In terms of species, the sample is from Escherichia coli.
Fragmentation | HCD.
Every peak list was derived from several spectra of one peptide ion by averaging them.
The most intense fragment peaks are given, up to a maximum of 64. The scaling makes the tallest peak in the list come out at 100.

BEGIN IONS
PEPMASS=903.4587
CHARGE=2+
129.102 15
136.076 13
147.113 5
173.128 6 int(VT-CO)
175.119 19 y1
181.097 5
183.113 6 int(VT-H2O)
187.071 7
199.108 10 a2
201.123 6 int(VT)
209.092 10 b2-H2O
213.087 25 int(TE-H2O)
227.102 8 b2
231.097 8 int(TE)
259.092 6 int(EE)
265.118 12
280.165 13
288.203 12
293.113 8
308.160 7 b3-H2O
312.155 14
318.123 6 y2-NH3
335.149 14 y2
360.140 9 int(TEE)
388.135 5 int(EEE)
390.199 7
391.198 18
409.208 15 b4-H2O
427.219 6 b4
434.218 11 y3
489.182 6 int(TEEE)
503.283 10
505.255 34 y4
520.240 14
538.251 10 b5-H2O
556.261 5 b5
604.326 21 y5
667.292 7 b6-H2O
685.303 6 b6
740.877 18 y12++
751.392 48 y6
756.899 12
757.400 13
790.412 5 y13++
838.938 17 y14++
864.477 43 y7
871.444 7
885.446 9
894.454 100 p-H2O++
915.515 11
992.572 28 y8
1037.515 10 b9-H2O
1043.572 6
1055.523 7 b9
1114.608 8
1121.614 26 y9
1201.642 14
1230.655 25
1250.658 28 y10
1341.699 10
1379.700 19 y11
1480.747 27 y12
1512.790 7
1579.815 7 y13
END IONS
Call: EPVTEEEKLFVAVC(cam)R (99%)
Mods: carbamidomethylation on C14; Formula: C79H128N20O26S; Monoisotopic mass: 1804.9029 Da; Intensity explained: 70%; Bonds covered: 14 of 14; Organism: Escherichia coli; Stretches of unproven order: none